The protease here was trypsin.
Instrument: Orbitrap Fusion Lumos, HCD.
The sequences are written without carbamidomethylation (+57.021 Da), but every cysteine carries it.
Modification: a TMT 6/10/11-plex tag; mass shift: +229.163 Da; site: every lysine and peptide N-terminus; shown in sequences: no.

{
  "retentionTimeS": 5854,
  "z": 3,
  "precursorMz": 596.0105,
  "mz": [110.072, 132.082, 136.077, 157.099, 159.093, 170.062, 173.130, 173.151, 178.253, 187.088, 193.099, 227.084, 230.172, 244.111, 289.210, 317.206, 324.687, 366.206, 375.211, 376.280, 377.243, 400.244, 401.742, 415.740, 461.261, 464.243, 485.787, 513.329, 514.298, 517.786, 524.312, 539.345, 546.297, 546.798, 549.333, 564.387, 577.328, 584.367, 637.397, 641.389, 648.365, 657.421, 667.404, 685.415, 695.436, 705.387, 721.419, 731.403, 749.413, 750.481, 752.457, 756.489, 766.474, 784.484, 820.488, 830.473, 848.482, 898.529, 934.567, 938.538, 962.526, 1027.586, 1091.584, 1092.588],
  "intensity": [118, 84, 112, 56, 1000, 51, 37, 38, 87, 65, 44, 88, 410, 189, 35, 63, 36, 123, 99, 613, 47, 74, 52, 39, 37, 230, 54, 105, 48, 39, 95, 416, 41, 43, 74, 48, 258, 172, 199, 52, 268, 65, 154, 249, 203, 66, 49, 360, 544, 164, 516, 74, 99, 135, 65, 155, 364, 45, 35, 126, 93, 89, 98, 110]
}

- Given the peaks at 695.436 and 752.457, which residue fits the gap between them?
  Gap 57.021: glycine (G), residue mass 57.021.

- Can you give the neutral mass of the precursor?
  Mass (neutral) 1785.010 Da, computed as (m/z − 1.00728) × 3.

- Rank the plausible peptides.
    SM(ox)LATVWGVGYK | confident

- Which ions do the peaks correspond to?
  376.280 y1, 539.345 y2, 695.436 y4, 752.457 y5, 938.538 y6, 317.206 b1, 464.243 b2, 577.328 b3, 648.365 b4, 749.413 b5, 848.482 b6, 1091.584 b8, 461.261 y6-NH3²⁺, 400.244 b2-CH4SO, 513.329 b3-CH4SO, 584.367 b4-CH4SO, 685.415 b5-CH4SO, 731.403 b5-H2O, 784.484 b6-CH4SO, 830.473 b6-H2O, 1027.586 b8-CH4SO, 289.210 a1, 549.333 a3, 721.419 a5, 820.488 a6, 157.099 int. GV, 244.111 int. WG, 136.077 Y immonium, 159.093 W immonium, 230.172 cleaved tag, 1092.588 b8 isotope

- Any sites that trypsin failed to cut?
  None.

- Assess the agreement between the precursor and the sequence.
  The expected m/z is 596.0040, making the error +11.0 ppm.

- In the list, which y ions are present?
  y1, y2, y4, y5 and y6.